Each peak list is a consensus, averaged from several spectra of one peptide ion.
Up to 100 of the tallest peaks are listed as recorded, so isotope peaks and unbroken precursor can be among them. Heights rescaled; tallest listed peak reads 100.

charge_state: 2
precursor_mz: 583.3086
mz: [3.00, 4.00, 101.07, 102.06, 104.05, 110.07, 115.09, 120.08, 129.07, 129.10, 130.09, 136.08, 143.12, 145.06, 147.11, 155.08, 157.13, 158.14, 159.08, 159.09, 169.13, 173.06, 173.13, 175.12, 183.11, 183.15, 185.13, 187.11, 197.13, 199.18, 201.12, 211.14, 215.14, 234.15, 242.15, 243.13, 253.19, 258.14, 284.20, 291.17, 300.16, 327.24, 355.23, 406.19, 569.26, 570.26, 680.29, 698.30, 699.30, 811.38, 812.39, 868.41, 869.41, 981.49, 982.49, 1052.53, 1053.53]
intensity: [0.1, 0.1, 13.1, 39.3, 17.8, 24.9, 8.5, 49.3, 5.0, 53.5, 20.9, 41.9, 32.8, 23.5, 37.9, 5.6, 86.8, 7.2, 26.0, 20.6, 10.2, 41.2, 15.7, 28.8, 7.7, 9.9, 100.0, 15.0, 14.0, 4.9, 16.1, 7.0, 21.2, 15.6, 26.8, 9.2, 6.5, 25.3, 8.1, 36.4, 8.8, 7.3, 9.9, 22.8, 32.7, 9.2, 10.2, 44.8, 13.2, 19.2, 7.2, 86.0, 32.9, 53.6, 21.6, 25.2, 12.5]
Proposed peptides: {"IALGIEYDGSK": 0.99}
Modified residues: none
Molecular formula: C52H84N12O18
Calculated mass: 1164.6027 Da
Intensity explained: 73%
Bonds covered: 10 of 10
Taxon: Escherichia coli
Order not fixed by the main ion series: none
Explained peaks: 147.11 is y1; 234.15 is y2; 291.17 is y3; 406.19 is y4; 569.26 is y5; 698.30 is y6; 811.38 is y7; 868.41 is y8; 981.49 is y9; 1052.53 is y10; 185.13 is b2; 355.23 is b4; 129.10 is y1-H2O; 130.09 is y1-NH3; 680.29 is y6-H2O; 157.13 is a2; 327.24 is a4; 145.06 is internal GS; 173.06 is internal DG; 215.14 is internal IE-CO; 242.15 is internal ALG; 243.13 is internal IE; 284.20 is internal LGI; 300.16 is internal GIE; 102.06 is E immonium; 136.08 is Y immonium; 158.14 is a2+i; 570.26 is y5+i; 699.30 is y6+i; 812.39 is y7+i; 869.41 is y8+i; 982.49 is y9+i; 1053.53 is y10+i

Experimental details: The sample was obtained from Escherichia coli. The method of fragmentation was HCD.